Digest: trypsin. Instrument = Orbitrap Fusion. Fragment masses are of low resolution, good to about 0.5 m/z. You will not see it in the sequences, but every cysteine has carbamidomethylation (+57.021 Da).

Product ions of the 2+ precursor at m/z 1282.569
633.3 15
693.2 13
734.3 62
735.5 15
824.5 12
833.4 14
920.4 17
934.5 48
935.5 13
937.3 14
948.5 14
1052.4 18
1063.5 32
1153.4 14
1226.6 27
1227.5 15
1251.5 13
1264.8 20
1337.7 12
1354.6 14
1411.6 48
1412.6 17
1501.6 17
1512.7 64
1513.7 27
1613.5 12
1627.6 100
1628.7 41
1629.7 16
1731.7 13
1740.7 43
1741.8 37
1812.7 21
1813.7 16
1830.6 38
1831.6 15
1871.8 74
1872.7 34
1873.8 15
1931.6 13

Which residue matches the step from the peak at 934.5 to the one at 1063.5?
The peaks are 129.0 apart, matching glutamate (E) with residue mass 129.0.

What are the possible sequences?
GNCDFVMLDTGQYETVTSNDAVK
Conf.: 99%

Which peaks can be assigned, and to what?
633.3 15 y6
693.2 13 b6
734.3 62 y7
735.5 15 y7 13C
824.5 12 b7
833.4 14 y8
920.4 17 b8-17
934.5 48 y9
935.5 13 y9 13C
937.3 14 b8
948.5 14 ?
1052.4 18 b9
1063.5 32 y10
1153.4 14 b10
1226.6 27 y11
1227.5 15 y11 13C
1251.5 13 ?
1264.8 20 ?
1337.7 12 y12-17
1354.6 14 y12
1411.6 48 y13
1412.6 17 y13 13C
1501.6 17 b13
1512.7 64 y14
1513.7 27 y14 13C
1613.5 12 b14-17
1627.6 100 y15
1628.7 41 y15 13C
1629.7 16 ?
1731.7 13 b15
1740.7 43 y16
1741.8 37 y16 13C
1812.7 21 b16-18
1813.7 16 ?
1830.6 38 b16
1831.6 15 b16 13C
1871.8 74 y17
1872.7 34 y17 13C
1873.8 15 ?
1931.6 13 b17

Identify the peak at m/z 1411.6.
mz=1411.6; ion=y13; description=the last 13 residues (GQYETVTSNDAVK), charge 1+

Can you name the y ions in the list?
y6, y7, y8, y9, y10, y11, y12, y13, y14, y15, y16 and y17.

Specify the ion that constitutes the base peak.
That peak, m/z 1627.6, is y15: the last 15 residues (DTGQYETVTSNDAVK), charge 1+.

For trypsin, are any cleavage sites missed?
No missed sites.